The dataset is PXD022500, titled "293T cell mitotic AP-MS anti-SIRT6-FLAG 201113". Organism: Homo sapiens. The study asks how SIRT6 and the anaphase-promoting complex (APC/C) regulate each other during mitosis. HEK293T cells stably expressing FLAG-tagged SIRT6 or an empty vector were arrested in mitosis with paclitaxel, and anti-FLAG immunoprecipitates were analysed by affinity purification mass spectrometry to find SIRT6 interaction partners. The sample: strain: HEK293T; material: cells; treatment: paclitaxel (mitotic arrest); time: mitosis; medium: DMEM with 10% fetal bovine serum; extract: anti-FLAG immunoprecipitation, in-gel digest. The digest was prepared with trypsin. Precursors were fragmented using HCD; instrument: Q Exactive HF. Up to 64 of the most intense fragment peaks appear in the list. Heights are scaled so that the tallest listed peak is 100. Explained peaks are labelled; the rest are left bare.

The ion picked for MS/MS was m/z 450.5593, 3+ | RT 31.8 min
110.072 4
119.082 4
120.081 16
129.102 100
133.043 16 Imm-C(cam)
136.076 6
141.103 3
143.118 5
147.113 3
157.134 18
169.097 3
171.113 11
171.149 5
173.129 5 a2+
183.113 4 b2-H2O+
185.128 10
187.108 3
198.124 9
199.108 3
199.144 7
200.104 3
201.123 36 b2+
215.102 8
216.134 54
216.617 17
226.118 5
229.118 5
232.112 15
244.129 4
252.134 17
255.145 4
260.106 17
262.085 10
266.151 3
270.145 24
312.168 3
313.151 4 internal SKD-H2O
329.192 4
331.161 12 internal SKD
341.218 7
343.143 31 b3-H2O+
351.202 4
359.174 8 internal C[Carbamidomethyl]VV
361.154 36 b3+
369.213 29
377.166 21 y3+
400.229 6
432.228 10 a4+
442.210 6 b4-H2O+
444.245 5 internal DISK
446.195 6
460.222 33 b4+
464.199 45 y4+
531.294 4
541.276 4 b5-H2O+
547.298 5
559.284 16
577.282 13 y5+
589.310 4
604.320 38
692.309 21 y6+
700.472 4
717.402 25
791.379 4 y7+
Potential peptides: {"VTC[Carbamidomethyl]VVVDISKDD": "confident"}
Elemental formula: C56H96N14O22S
Calculated mass: 1348.6544 Da
Error: +1.2 ppm
Matched intensity: 36%
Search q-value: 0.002
Order taken from the database: V1-T2, K10-D12